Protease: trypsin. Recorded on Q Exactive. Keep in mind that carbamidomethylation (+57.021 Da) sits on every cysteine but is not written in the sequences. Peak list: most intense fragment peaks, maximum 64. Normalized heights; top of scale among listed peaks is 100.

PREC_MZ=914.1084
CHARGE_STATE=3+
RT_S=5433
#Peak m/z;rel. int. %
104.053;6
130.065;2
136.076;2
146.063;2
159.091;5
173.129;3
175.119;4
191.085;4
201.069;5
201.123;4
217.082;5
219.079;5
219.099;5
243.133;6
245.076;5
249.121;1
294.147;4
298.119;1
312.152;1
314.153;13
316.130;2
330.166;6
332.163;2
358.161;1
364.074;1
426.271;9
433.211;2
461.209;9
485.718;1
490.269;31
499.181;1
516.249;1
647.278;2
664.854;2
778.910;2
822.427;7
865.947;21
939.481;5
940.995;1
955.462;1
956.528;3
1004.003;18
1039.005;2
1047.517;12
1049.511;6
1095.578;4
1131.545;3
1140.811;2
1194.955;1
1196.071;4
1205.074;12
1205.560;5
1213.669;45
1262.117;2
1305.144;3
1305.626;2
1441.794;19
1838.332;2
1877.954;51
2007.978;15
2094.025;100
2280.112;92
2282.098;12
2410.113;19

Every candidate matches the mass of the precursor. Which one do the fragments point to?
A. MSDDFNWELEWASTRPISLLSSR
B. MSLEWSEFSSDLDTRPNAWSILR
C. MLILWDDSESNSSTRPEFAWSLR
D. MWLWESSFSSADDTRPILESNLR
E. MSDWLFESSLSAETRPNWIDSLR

B. b and y ions matched: 3 for A, 20 for B, 2 for C, 2 for D and 4 for E.

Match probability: 0.99
Fragment annotation:
| m/z | ion |
|---|---|
| 175.119 | y1 |
| 956.528 | y8 |
| 1213.669 | y10 |
| 664.854 | y11^2 |
| 1441.794 | y12 |
| 778.910 | y13^2 |
| 822.427 | y14^2 |
| 865.947 | y15^2 |
| 1877.954 | y16 |
| 939.481 | y16^2 |
| 1004.003 | y17^2 |
| 2094.025 | y18 |
| 1047.517 | y18^2 |
| 2280.112 | y19 |
| 1205.074 | y20^2 |
| 1305.144 | y22^2 |
| 219.079 | b2 |
| 332.163 | b3 |
| 461.209 | b4 |
| 647.278 | b5 |
| 1039.005 | y18-NH3^2 |
| 1131.545 | y19-H2O^2 |
| 1196.071 | y20-H2O^2 |
| 201.069 | b2-H2O |
| 314.153 | b3-H2O |
| 191.085 | a2 |
| 433.211 | a4 |
| 173.129 | int SL-CO |
| 201.123 | int SL |
| 217.082 | int SE |
| 243.133 | int LE |
| 298.119 | int EW-H2O |
| 316.130 | int EW |
| 330.166 | int SLE |
| 516.249 | int SLEW |
| 104.053 | imm. M |
| 159.091 | imm. W |